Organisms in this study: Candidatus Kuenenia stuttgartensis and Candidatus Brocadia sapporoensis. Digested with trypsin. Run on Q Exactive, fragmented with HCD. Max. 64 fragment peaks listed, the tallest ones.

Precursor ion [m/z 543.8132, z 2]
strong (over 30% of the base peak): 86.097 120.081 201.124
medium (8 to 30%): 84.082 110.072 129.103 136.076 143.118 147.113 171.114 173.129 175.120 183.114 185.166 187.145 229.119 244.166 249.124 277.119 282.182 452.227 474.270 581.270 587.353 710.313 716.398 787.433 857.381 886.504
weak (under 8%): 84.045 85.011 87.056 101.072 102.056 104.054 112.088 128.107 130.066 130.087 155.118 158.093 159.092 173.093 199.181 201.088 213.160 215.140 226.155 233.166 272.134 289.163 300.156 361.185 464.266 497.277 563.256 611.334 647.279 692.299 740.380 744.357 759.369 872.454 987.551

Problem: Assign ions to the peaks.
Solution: {"y1 +R": 175.120, "y3 +GE": 361.185, "y4 +L": 474.270, "y5 +I": 587.353, "y6 +E": 716.398, "y7 +A": 787.433, "y8 +V": 886.504, "y9 +T": 987.551, "b2 +VT": 201.124, "y1-NH3": 158.093, "b2-H2O": 183.114, "b3-H2O": 282.182, "a2": 173.129, "internal VA-CO": 143.118, "internal VA": 171.114, "internal AE-CO": 173.093, "internal AE": 201.088, "internal VAE": 300.156, "immonium E-H2O": 84.045, "immonium L/I": 86.097, "immonium E": 102.056, "immonium R-NH3": 112.088}

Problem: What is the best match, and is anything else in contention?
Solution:
  VTVAEILGER (prob. 99%)

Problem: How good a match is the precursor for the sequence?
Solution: The theoretical value, m/z 543.8113, yields a relative error of +3.5 ppm.